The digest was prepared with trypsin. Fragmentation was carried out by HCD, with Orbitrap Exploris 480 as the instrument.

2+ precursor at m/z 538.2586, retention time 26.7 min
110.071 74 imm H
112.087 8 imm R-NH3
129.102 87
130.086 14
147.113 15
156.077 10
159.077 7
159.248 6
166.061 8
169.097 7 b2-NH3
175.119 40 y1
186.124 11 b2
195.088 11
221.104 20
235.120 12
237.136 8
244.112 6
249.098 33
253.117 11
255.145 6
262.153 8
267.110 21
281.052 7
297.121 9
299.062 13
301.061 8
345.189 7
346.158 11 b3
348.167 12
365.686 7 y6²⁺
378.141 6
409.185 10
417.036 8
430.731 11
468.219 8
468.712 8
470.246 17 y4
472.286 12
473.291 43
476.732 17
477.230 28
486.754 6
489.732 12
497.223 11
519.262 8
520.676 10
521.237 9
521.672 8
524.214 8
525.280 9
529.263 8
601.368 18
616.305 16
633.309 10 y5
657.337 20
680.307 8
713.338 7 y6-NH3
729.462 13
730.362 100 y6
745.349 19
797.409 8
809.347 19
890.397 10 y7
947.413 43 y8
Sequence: KGC(+57.02)PYGTHR
Est. probability: 99%
Competing matches: none
PTMs: carbamidomethylation on C3
Formula: C45H70N16O13S
Calculated monoisotopic mass: 1074.5029 Da
Bond coverage: 6 of 8
Measured neutral mass: 1074.503 Da
Residues the ladder does not order: G6-H8